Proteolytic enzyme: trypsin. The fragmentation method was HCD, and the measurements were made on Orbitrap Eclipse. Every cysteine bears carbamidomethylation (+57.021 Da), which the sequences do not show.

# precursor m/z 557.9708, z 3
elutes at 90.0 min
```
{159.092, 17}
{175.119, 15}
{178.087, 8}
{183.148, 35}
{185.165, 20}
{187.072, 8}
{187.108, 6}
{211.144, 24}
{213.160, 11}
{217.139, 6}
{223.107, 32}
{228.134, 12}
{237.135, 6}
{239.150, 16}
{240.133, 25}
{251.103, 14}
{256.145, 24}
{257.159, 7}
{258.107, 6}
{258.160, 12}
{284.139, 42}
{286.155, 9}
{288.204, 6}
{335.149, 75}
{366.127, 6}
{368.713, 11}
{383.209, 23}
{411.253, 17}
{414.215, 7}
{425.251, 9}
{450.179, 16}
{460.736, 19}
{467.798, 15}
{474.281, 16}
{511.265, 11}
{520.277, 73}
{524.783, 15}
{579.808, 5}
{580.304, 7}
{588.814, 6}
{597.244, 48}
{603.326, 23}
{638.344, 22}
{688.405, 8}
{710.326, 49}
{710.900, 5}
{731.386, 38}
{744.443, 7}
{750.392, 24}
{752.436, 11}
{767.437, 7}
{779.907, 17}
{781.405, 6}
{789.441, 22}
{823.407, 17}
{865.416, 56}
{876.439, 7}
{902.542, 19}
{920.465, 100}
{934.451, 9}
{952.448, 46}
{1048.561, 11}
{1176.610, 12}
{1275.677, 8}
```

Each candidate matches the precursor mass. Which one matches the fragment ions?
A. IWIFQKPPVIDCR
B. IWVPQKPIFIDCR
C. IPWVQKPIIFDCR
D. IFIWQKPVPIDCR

Answer: C
The b and y ion matches total 4 for A, 14 for B, 19 for C and 4 for D.

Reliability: 0.99
Fragment annotation: 175.119 -> y1, 335.149 -> y2, 450.179 -> y3, 597.244 -> y4, 710.326 -> y5, 823.407 -> y6, 920.465 -> y7, 460.736 -> y7(2+), 1048.561 -> y8, 524.783 -> y8(2+), 1176.610 -> y9, 588.814 -> y9(2+), 1275.677 -> y10, 638.344 -> y10(2+), 731.386 -> y11(2+), 779.907 -> y12(2+), 520.277 -> y12(3+), 211.144 -> b2, 752.436 -> b6, 425.251 -> b7(2+), 579.808 -> y9-18(2+), 580.304 -> y9-17(2+), 183.148 -> a2, 228.134 -> internal VQ, 256.145 -> internal PW-28, 257.159 -> internal QK, 258.160 -> internal WV-28, 284.139 -> internal PW, 286.155 -> internal WV, 383.209 -> internal PWV, 414.215 -> internal WVQ, 511.265 -> internal PWVQ, 159.092 -> W immonium